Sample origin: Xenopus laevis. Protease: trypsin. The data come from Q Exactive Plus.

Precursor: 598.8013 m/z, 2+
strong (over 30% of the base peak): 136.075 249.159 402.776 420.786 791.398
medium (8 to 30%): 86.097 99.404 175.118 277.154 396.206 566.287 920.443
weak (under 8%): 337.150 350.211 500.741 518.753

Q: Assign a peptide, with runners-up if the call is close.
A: YLEPQYIDR
Probability correct: 0.99

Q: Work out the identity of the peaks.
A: 86.097: Imm-L/I; 136.075: Imm-Y; 175.118: y1; 249.159: a2; 277.154: b2; 396.206: y6++; 566.287: y4; 791.398: y6; 920.443: y7

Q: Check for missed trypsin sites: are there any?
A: No, none.